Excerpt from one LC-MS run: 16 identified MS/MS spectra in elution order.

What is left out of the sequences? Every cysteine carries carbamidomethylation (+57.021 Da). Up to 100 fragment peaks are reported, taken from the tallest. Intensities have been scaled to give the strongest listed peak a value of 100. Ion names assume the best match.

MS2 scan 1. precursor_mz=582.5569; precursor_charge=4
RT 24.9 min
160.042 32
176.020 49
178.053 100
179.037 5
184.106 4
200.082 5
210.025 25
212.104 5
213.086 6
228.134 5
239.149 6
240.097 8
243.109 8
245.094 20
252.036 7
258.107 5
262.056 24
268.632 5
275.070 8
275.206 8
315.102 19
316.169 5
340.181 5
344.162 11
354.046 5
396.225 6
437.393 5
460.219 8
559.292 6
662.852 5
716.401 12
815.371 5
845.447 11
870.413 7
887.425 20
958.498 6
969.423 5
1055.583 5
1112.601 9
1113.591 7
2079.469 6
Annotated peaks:
- 275.206: y2
- 716.401: y6
- 845.447: y7
- 1055.583: y9
- 1112.601: y10
- 460.219: b4
- 559.292: b5
- 887.425: b8
- 396.225: b4-CH4SO
Candidate sequences:
- KSPM(+15.99)VEQAVQTGPLENQAQKK [90%]
PTMs: oxidation on M4

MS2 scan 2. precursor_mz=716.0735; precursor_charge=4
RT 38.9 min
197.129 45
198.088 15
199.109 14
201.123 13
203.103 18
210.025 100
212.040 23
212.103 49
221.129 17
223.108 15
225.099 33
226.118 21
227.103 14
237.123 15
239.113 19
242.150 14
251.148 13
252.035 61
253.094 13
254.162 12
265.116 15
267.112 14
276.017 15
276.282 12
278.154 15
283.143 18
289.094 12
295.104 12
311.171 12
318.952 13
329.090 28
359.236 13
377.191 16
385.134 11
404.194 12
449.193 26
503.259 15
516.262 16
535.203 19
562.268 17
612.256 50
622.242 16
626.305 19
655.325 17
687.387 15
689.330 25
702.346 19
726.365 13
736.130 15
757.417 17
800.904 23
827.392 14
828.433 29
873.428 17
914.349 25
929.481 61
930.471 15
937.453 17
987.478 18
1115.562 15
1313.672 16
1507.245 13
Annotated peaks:
- 278.154: y2
- 516.262: y4
- 757.417: y6
- 828.433: y7
- 929.481: y8
- 1115.562: y9
- 1313.672: y11
- 800.904: y14^2+
- 377.191: b3
- 626.305: y5-H2O
- 622.242: b10-H2O^2+
Candidate sequences:
- GYRCSYEGCQTVSPTWTALQTHMK [90%]
PTMs: only the fixed ones

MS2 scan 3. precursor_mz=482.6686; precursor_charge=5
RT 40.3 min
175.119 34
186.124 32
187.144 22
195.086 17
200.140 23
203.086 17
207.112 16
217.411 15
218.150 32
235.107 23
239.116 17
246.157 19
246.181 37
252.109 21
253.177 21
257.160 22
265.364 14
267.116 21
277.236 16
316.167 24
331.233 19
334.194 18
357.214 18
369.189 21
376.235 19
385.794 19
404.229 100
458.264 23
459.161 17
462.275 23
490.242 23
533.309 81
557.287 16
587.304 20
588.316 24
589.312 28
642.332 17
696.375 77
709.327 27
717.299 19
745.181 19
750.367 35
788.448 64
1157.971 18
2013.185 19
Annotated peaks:
- 246.181: y2
- 490.242: y4
- 589.312: y5
- 788.448: y7
- 257.160: b3
- 404.229: b4
- 588.316: b6
- 458.264: b9^2+
- 357.214: y3-H2O
- 376.235: a4
Candidate sequences:
- AGKFPSLLTHNENLVAKVDEVK [90%]
PTMs: none

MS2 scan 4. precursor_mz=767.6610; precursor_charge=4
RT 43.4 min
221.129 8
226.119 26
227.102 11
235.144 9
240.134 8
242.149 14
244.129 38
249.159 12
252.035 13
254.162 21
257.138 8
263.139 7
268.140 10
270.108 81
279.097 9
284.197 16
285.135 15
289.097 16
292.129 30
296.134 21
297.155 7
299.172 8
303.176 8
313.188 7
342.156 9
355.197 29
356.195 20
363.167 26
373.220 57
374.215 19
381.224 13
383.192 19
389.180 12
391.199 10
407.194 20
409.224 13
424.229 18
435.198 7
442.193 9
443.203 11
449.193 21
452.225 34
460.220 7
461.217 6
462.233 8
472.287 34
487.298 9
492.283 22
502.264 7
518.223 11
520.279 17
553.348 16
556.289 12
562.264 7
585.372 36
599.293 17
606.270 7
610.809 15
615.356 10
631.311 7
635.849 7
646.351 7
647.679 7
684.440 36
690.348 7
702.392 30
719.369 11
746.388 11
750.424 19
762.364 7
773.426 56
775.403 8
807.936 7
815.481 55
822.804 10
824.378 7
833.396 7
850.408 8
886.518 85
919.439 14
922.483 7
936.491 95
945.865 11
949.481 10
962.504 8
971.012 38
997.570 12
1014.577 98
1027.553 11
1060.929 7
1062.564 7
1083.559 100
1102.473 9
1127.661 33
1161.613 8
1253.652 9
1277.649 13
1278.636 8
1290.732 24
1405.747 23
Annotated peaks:
- 553.348: y5
- 635.849: y11^2+
- 424.229: y11^3+
- 750.424: y13^2+
- 807.936: y14^2+
- 922.483: y16^2+
- 971.012: y17^2+
- 647.679: y17^3+
- 1027.553: y18^2+
- 284.197: b3
- 646.351: b6
- 1253.652: y11-NH3
- 962.504: y17-NH3^2+
Candidate sequences:
- AIVYQAVPGDLPTQDTKPTEAYRPPALR [90%]
PTMs: none; Protein: Eukaryotic translation initiation factor 2A (eif2a.L, A0A1L8GAF3)

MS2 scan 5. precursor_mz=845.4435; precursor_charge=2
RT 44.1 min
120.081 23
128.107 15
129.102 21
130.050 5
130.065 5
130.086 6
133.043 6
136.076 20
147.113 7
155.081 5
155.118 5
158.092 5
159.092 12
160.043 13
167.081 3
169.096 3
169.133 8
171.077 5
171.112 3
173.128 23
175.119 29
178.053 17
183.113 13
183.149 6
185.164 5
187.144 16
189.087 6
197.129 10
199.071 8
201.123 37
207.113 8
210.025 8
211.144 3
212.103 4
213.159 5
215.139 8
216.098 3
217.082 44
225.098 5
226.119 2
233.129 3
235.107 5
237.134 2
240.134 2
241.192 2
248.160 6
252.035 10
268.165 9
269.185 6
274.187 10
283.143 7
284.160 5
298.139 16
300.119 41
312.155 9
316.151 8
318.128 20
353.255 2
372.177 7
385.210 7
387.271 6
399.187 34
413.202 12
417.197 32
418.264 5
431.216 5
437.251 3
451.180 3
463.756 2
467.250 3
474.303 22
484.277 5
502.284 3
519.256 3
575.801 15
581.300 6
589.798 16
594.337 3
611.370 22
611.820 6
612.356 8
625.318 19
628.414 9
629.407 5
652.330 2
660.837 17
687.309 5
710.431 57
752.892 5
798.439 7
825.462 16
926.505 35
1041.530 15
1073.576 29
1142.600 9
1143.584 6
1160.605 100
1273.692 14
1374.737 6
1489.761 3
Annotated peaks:
- 175.119: y1
- 274.187: y2
- 387.271: y3
- 474.303: y4
- 710.431: y6
- 825.462: y7
- 926.505: y8
- 463.756: y8^2+
- 1073.576: y9
- 1160.605: y10
- 1273.692: y11
- 1374.737: y12
- 1489.761: y13
- 201.123: b2
- 316.151: b3
- 417.197: b4
- 158.092: y1-NH3
- 594.337: y5-NH3
- 1142.600: y10-H2O
- 1143.584: y10-NH3
- 183.113: b2-H2O
- 298.139: b3-H2O
- 399.187: b4-H2O
- 173.128: a2
- 185.164: int IV-CO
- 187.144: int TI-CO
- 189.087: int TD-CO
- 197.129: int TI-H2O
- 199.071: int TD-H2O
- 207.113: int SF-CO
- 213.159: int IV
- 215.139: int TI
- 217.082: int TD
- 225.098: int HS
- 235.107: int SF
- 237.134: int VH
- 300.119: int TDT-H2O
- 318.128: int TDT
- 431.216: int TDTI
- 437.251: int VHSI
- 451.180: int SFTD
- 120.081: immonium F
Candidate sequences:
- VTDTISFTDVHSIVR [99%]
PTMs: none

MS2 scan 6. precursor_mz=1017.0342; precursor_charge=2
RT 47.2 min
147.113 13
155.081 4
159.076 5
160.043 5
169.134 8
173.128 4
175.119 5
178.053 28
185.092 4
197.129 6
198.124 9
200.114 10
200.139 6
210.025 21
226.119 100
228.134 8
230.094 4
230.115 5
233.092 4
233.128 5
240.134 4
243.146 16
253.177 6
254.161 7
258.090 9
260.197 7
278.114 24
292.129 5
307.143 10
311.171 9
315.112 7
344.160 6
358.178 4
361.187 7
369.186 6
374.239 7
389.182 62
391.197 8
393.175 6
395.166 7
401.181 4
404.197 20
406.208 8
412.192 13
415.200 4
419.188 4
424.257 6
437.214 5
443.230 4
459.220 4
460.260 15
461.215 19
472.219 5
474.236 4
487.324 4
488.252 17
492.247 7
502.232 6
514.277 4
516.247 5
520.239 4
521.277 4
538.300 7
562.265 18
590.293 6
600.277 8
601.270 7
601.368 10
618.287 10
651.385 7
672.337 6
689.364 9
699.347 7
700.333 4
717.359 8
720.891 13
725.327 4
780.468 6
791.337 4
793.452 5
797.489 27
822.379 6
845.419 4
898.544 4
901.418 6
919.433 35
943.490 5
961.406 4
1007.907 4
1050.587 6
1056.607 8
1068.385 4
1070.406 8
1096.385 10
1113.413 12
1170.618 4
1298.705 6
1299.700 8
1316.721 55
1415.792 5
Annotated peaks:
- 147.113: y1
- 260.197: y2
- 374.239: y3
- 487.324: y4
- 601.368: y5
- 797.489: y7
- 898.544: y8
- 1056.607: y10
- 1316.721: y12
- 1415.792: y13
- 159.076: b2
- 230.115: b3
- 618.287: b6
- 717.359: b7
- 780.468: y7-NH3
- 1298.705: y12-H2O
- 1299.700: y12-NH3
- 437.214: b5-H2O
- 600.277: b6-H2O
- 699.347: b7-H2O
- 700.333: b7-NH3
- 590.293: a6
- 689.364: a7
- 226.119: int GAP
- 311.171: int PVN
- 389.182: int PQY
- 391.197: int QYV
- 424.257: int PVNL
- 488.252: int PQYV
- 520.239: int PYGTT
- 538.300: int PVNLN
- 651.385: int PVNLNI
Candidate sequences:
- TGAPQYVPYGTTPVNLNIK [99%]
PTMs: none

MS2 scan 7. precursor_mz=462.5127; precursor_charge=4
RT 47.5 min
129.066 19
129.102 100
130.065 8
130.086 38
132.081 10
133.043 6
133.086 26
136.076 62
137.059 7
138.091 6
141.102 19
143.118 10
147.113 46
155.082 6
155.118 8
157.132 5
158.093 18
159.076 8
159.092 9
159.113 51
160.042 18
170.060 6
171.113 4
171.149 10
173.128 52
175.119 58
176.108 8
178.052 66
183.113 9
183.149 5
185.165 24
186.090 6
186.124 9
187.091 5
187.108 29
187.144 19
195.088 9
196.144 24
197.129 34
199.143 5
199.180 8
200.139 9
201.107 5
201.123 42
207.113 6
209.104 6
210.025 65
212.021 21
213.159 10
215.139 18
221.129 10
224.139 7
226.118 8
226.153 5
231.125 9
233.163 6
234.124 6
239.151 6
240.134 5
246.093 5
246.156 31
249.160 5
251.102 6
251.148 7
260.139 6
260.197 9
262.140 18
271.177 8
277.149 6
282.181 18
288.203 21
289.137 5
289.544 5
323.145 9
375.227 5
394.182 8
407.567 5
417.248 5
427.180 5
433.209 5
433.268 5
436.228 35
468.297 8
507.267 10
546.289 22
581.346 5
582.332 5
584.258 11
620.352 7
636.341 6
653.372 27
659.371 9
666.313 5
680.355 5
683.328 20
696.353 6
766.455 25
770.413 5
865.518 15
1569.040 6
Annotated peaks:
- 147.113: y1
- 260.197: y2
- 468.297: y4
- 582.332: y5
- 653.372: y6
- 766.455: y7
- 865.518: y8
- 433.268: y8^2+
- 195.088: b2
- 323.145: b3
- 584.258: b6
- 683.328: b7
- 129.102: y1-H2O
- 130.086: y1-NH3
- 636.341: y6-NH3
Candidate sequences:
- GHQGFGVLSVVLANHAIK [99%]
PTMs: none

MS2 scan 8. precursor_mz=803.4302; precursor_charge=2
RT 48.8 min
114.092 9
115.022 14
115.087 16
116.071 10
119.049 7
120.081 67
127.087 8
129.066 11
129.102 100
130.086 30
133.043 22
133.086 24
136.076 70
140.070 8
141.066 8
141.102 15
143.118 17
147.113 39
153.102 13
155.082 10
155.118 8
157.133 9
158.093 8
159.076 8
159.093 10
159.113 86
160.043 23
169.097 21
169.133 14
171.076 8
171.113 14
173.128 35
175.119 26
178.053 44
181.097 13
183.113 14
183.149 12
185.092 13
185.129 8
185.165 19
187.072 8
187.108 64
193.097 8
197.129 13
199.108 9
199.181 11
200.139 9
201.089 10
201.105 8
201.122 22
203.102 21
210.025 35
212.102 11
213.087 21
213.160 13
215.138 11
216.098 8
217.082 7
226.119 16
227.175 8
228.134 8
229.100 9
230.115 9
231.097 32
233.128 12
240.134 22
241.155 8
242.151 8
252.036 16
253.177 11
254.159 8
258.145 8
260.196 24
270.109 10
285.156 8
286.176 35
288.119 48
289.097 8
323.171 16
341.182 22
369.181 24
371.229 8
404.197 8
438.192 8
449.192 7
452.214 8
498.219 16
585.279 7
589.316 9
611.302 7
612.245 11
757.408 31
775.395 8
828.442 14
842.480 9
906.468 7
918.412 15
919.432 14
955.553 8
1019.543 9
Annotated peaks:
- 147.113: y1
- 260.196: y2
- 906.468: y8
- 231.097: b2
- 288.119: b3
- 129.102: y1-H2O
- 130.086: y1-NH3
- 775.395: y7-NH3
- 955.553: y9-CH4SO
- 213.087: b2-H2O
- 270.109: b3-H2O
- 203.102: a2
Candidate sequences:
- TEGLSVLNQAM(+15.99)SVIK [90%]
PTMs: oxidation on M11

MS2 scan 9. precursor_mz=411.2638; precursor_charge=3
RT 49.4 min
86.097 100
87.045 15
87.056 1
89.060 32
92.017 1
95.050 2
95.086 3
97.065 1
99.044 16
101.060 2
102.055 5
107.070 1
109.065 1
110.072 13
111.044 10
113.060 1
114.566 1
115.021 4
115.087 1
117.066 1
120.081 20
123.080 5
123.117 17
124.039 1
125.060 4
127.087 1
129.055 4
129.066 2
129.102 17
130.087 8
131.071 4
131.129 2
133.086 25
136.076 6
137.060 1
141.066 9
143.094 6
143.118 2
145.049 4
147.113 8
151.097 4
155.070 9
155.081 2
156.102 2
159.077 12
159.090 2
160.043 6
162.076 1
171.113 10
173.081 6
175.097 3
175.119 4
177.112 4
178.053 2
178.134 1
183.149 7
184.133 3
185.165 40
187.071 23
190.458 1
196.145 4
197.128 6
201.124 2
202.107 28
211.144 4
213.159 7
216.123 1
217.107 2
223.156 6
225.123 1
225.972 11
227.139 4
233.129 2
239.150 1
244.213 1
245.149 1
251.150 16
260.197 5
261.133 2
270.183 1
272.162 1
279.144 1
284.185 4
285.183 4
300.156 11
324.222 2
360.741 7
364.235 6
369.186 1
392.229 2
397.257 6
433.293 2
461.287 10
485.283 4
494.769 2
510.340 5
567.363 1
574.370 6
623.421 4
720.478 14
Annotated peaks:
- 147.113: y1
- 260.197: y2
- 397.257: y3
- 510.340: y4
- 623.421: y5
- 720.478: y6
- 360.741: y6^2+
- 213.159: b2
- 270.183: b3
- 129.102: y1-H2O
- 130.087: y1-NH3
- 185.165: a2
- 300.156: int LGE
- 364.235: int LLH
- 461.287: int PLLH
- 574.370: int PLLHI
- 86.097: immonium L/I
- 102.055: immonium E
- 110.072: immonium H
Candidate sequences:
- VLGELPLLHIK [99%]
PTMs: none

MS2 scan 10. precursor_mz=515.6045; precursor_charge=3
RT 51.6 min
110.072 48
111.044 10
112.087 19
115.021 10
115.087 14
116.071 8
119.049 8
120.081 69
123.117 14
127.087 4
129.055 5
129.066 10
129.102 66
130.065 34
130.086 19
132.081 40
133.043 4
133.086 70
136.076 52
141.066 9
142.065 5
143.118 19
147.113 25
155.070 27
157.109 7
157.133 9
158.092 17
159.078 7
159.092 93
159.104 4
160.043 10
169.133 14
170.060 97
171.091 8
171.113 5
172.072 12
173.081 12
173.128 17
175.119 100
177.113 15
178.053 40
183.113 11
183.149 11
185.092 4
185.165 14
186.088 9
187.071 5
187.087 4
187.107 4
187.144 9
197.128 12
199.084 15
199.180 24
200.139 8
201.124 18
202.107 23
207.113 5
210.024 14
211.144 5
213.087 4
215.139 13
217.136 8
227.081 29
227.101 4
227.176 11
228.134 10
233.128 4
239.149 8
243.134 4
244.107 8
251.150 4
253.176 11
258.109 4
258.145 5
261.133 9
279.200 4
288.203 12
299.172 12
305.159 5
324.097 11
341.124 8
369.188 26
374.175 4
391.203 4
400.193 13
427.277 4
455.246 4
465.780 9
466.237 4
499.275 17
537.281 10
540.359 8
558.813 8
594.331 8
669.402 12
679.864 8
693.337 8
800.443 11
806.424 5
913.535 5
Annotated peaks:
- 175.119: y1
- 279.200: y4^2+
- 465.780: y7^2+
- 558.813: y9^2+
- 594.331: y10^2+
- 679.864: y12^2+
- 244.107: b2
- 157.109: y1-H2O
- 158.092: y1-NH3
- 427.277: y3-NH3
- 540.359: y4-NH3
- 669.402: y5-NH3
- 800.443: y6-NH3
- 913.535: y7-NH3
- 341.124: b3-NH3
- 112.087: immonium R-NH3
- 159.092: immonium W
Candidate sequences:
- WGNAGELMEIIRR [99%]
PTMs: none; Protein: Translation initiation factor eIF2B subunit beta (eif2b2.L, A0A1L8F992)

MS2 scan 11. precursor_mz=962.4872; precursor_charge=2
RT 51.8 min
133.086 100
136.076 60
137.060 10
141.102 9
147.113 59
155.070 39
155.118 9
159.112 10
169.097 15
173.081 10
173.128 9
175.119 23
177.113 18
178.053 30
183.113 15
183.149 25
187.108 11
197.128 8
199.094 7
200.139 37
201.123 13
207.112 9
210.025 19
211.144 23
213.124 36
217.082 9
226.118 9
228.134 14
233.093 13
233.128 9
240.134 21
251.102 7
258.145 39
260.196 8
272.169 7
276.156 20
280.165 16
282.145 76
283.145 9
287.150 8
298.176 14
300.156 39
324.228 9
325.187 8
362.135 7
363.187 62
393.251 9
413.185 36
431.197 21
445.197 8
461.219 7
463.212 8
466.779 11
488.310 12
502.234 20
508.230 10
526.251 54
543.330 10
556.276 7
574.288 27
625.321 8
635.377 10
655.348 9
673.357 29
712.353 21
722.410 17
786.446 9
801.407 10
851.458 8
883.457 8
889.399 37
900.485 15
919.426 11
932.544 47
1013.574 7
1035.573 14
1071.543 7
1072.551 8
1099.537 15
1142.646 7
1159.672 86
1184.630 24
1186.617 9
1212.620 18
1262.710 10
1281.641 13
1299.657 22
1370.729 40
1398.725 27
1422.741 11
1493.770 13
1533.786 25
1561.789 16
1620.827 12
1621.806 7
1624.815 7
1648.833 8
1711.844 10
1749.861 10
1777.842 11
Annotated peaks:
- 147.113: y1
- 276.156: y2
- 363.187: y3
- 526.251: y4
- 625.321: y5
- 712.353: y6
- 1035.573: y9
- 1262.710: y11
- 1422.741: y12
- 1493.770: y13
- 1624.815: y14
- 1711.844: y15
- 213.124: b2
- 300.156: b3
- 431.197: b4
- 502.234: b5
- 889.399: b8
- 1099.537: b10
- 1212.620: b11
- 1299.657: b12
- 1398.725: b13
- 1561.789: b14
- 1648.833: b15
- 258.145: y2-H2O
- 282.145: b3-H2O
- 413.185: b4-H2O
- 1281.641: b12-H2O
- 1071.543: a10
- 1184.630: a11
- 1370.729: a13
- 1533.786: a14
- 1620.827: a15
- 159.112: int VS-CO
- 169.097: int VS-H2O
- 173.128: int IS-CO
- 183.113: int IS-H2O
- 183.149: int PL-CO
- 187.108: int VS
- 201.123: int IS
- 211.144: int PL
- 217.082: int SE
- 233.093: int YS-H2O
- 251.102: int YS
- 324.228: int PLI
- 136.076: immonium Y
- 1072.551: a10 iso1
Candidate sequences:
- (+42.01)-AVSMACARPLISVYSEK [99%]
PTMs: acetylation on the N-terminus

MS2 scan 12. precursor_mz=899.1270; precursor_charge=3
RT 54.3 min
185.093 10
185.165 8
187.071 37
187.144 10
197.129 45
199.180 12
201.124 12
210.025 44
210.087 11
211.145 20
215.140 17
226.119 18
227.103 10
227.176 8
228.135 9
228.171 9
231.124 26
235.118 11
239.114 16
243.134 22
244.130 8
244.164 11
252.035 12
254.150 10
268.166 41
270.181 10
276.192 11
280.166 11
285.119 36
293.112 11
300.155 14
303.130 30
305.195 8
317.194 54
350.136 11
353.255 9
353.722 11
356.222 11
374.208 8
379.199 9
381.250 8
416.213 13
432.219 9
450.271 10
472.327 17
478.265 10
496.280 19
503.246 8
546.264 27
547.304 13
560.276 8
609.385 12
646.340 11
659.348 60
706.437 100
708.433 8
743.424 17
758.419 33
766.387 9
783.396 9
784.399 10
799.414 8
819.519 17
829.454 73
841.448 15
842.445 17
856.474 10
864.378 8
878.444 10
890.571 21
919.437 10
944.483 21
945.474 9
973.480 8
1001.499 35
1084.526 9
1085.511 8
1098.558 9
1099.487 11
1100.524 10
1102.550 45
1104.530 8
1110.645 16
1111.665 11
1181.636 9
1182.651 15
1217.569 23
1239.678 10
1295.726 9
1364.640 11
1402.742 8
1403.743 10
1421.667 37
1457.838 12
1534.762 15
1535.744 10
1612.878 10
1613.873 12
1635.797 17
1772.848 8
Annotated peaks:
- 317.194: y3
- 432.219: y4
- 546.264: y5
- 659.348: y6
- 758.419: y7
- 829.454: y8
- 944.483: y9
- 1001.499: y10
- 1102.550: y11
- 1217.569: y12
- 1364.640: y13
- 1421.667: y14
- 1534.762: y15
- 1635.797: y16
- 1772.848: y17
- 799.414: y23^3+
- 187.071: b2
- 300.155: b3
- 496.280: b5
- 1084.526: y11-H2O
- 1085.511: y11-NH3
- 379.199: b4-H2O
- 478.265: b5-H2O
- 268.166: int GLP
- 381.250: int LPVA
Candidate sequences:
- EGLPVALDKHTLGFDTGDAVLNDAAR [99%]
PTMs: none

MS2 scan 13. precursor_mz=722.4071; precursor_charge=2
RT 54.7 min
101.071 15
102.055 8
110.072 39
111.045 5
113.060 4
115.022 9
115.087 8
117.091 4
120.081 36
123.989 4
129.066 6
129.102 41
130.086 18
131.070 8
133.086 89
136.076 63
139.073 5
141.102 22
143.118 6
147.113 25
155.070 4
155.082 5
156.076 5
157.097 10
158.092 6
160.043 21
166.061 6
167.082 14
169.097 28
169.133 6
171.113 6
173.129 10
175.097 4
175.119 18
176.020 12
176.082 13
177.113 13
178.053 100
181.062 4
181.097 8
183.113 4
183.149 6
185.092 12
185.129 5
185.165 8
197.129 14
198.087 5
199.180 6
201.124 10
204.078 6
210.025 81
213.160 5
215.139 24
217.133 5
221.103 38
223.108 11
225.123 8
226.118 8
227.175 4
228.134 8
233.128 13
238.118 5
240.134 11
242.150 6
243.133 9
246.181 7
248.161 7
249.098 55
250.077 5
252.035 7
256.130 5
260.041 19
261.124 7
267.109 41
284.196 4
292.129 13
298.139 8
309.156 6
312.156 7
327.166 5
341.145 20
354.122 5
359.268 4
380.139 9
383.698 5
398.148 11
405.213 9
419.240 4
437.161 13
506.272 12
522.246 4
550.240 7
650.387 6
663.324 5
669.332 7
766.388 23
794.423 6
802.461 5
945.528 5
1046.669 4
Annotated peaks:
- 147.113: y1
- 246.181: y2
- 359.268: y3
- 650.387: y5
- 1046.669: y9
- 267.109: b2
- 398.148: b3
- 794.423: b7
- 129.102: y1-H2O
- 130.086: y1-NH3
- 249.098: b2-H2O
- 380.139: b3-H2O
- 437.161: b4-H2O
- 550.240: b5-H2O
- 663.324: b6-H2O
- 102.055: a1
- 284.196: int GLL
- 405.213: int LYQ
- 101.071: immonium Q
- 110.072: immonium H
- 136.076: immonium Y
Candidate sequences:
- EHMGLLLYQLVK [99%]
PTMs: none

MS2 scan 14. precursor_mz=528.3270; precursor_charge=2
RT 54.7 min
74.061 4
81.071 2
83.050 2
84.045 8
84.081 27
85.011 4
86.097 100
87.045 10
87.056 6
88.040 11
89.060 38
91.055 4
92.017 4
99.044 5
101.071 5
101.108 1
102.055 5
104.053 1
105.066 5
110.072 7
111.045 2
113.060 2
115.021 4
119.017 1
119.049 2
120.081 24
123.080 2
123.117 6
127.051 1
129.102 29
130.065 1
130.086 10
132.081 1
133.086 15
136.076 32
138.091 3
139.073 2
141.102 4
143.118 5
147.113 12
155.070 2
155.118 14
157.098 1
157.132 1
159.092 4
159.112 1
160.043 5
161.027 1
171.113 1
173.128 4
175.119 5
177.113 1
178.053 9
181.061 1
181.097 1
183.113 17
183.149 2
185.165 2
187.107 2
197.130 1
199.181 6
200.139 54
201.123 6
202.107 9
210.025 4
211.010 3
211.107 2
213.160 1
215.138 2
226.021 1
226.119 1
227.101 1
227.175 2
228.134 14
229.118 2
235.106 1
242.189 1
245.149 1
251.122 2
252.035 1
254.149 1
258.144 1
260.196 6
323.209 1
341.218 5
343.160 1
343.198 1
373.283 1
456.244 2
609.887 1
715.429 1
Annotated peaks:
- 147.113: y1
- 260.196: y2
- 373.283: y3
- 715.429: y6
- 228.134: b2
- 341.218: b3
- 129.102: y1-H2O
- 130.086: y1-NH3
- 211.107: b2-NH3
- 323.209: b3-H2O
- 87.056: a1
- 200.139: a2
- 343.160: int NLD
- 456.244: int LNLD
- 84.081: immonium K-NH3
- 86.097: immonium L/I
- 88.040: immonium D
- 101.108: immonium K
Candidate sequences:
- NLLNLDIIK [90%]
PTMs: none

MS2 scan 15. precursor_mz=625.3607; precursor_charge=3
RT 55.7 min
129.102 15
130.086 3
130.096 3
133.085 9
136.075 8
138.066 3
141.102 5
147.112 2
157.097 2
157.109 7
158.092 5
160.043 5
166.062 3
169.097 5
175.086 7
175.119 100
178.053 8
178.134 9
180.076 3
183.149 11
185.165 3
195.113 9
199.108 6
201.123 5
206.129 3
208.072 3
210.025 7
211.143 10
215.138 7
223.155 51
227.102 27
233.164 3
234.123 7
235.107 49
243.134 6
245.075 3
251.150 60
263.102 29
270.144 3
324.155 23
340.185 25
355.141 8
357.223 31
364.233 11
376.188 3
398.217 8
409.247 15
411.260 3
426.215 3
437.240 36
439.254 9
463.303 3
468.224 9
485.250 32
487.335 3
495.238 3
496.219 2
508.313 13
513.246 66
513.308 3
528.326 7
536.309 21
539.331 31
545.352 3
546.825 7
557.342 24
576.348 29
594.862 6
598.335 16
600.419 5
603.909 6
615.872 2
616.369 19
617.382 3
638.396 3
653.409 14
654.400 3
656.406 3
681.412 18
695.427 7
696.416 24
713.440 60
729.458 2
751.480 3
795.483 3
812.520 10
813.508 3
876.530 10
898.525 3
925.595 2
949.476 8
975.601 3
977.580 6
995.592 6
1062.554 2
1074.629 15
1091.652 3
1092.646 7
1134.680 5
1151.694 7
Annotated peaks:
- 175.119: y1
- 545.352: y4
- 713.440: y6
- 357.223: y6^2+
- 812.520: y7
- 925.595: y8
- 463.303: y8^2+
- 1151.694: y10
- 576.348: y10^2+
- 681.412: y12^2+
- 263.102: b2
- 376.188: b3
- 513.246: b4
- 949.476: b8
- 1062.554: b9
- 157.109: y1-H2O
- 158.092: y1-NH3
- 528.326: y4-NH3
- 695.427: y6-H2O
- 696.416: y6-NH3
- 795.483: y7-NH3
- 1134.680: y10-NH3
- 615.872: y11-H2O^2+
- 616.369: y11-NH3^2+
- 495.238: b4-H2O
- 235.107: a2
- 485.250: a4
- 141.102: int PA-CO
- 169.097: int PA
- 183.149: int LP-CO
- 195.113: int PP
- 199.108: int PE-CO
- 211.143: int LP
- 215.138: int TL
- 223.155: int LH-CO
- 227.102: int PE
- 243.134: int EI
- 251.150: int LH
- 270.144: int PAT
- 324.155: int PPE
- 340.185: int PEI
- 364.233: int LHL
- 398.217: int FLH
- 437.240: int LPPE
- 439.254: int PEIV
- 536.309: int PPEIV
- 539.331: int PATLR
Candidate sequences:
- DFLHLPPEIVPATLRR [99%]
PTMs: none

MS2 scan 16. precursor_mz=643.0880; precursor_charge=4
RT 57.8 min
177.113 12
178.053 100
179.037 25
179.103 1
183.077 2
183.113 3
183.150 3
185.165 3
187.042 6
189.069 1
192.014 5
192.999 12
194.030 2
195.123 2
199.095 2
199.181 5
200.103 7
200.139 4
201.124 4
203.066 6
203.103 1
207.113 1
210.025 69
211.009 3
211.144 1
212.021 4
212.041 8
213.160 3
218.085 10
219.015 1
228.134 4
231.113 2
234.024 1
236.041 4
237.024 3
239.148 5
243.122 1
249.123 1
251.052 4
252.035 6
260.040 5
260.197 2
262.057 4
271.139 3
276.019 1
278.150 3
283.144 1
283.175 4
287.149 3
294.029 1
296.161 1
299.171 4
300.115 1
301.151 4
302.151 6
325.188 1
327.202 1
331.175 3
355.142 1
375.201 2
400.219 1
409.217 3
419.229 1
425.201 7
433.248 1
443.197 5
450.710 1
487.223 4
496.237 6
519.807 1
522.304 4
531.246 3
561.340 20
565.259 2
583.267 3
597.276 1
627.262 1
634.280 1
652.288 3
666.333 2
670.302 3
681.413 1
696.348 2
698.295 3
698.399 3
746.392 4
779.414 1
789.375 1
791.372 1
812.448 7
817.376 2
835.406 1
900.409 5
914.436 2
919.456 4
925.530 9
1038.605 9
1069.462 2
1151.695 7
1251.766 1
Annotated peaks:
- 260.197: y2
- 561.340: y5
- 698.399: y6
- 812.448: y7
- 925.530: y8
- 1038.605: y9
- 519.807: y9^2+
- 1151.695: y10
- 203.066: b2
- 300.115: b3
- 627.262: b6
- 698.295: b7
- 670.302: a7
Candidate sequences:
- SDPPTEASSFTAQVIILNHPGFIK [90%]
PTMs: none

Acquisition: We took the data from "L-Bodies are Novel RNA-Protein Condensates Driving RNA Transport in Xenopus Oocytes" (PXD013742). The sample material stems from Xenopus laevis. The study isolates L-bodies, RNA-protein condensates involved in RNA localization in Xenopus oocytes, and characterizes their proteome. Cross-linked stage II oocyte lysate was separated by size-exclusion chromatography, and void-volume fraction pools were immunoprecipitated with antibodies against an hnRNP protein or Staufen, or with control IgG, for LC-MS/MS. Formaldehyde cross-linked oocyte lysate, Sephacryl S400 size-exclusion, immunoprecipitation of void fractions, tryptic digestion, C18 Sep-Pak desalting; 90 min reversed-phase C18 gradient on Agilent 1200 HPLC with Q Exactive Plus. Recorded for this sample: material: oocyte lysate, cross-linked, size-exclusion void-volume fractions; time: stage II oocyte. Proteolysis: trypsin.